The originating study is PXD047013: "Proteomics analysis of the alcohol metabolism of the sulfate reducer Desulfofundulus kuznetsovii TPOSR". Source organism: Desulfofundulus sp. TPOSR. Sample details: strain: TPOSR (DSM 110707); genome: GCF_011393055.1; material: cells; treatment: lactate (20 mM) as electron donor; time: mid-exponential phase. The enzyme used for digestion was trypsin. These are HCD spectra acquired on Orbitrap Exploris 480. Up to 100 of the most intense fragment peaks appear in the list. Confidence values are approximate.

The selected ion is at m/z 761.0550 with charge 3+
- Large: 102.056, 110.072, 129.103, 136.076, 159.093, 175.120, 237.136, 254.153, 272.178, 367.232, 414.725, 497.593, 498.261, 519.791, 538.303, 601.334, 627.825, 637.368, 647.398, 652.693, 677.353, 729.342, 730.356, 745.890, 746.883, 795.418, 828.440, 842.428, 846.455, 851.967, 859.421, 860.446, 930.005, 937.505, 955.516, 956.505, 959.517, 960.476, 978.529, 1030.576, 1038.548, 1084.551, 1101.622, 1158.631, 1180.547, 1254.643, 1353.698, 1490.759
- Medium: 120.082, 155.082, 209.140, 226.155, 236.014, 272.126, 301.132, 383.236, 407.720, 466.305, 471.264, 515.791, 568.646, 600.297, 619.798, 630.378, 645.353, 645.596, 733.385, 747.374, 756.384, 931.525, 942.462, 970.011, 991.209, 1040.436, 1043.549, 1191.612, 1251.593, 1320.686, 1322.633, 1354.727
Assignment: RVFNIESIAAGYTEEPDITR (0.99)
Modifications: none
Calculated monoisotopic mass: 2280.1386 Da
Mass error: +2.0 ppm
Explained intensity: 26%
Bond coverage: 10 of 19
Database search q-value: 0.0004
Order not fixed by the main ion series: R1-I5, E6-S7, P16-T19
Peaks accounted for:
- 102.06: E immonium
- 120.08: F immonium
- 136.08: Y immonium
- 175.12: y1
- 414.73: b7-H2O(2+)
- 471.26: b8-H2O(2+)
- 515.79: b9(2+)
- 601.33: y5
- 630.38: b5
- 828.44: b7-H2O
- 846.46: b7
- 859.42: y7
- 942.46: y8-H2O
- 960.48: y8
- 1030.58: b9
- 1101.62: b10
- 1158.63: b11
- 1180.55: y10
- 1251.59: y11
- 1322.63: y12